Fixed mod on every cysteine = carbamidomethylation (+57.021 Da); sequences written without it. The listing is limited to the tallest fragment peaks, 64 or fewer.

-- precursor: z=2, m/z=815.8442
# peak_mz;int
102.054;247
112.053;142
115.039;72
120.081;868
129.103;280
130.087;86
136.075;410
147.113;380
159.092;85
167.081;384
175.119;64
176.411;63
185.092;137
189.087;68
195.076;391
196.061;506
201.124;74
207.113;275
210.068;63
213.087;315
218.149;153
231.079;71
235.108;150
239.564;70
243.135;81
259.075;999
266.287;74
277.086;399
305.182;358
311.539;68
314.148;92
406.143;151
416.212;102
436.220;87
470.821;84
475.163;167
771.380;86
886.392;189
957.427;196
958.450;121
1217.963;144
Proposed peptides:
1. EM(ox)FSYADSFTMSAK (very high, 99%)
PTMs: oxidation on M2; Formula: C71H103N15O25S2; Calculated mass: 1629.6691 Da; Measured neutral mass: 1629.674 Da; Order not shown by the fragments: E1-M2, F3-Y5, S8-T10
Fragment matches: 147.113 -> y1 | 218.149 -> y2 | 305.182 -> y3 | 436.220 -> y4 | 771.380 -> y7 | 886.392 -> y8 | 957.427 -> y9 | 277.086 -> b2 | 129.103 -> y1-H2O | 130.087 -> y1-NH3 | 201.124 -> y2-NH3 | 213.087 -> b2-CH4SO | 259.075 -> b2-H2O | 406.143 -> b3-H2O | 102.054 -> a1 | 207.113 -> internal FS-CO | 235.108 -> internal FS | 120.081 -> imm. F | 136.075 -> imm. Y

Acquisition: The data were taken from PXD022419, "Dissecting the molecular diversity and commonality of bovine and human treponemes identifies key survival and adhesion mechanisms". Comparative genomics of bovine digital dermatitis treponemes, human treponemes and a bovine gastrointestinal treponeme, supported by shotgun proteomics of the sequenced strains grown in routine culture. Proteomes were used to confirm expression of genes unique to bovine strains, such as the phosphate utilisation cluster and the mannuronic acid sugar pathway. The sample: organism: Treponema pedis; material: cell pellet. Digestion: trypsin. The spectra were recorded on Q Exactive.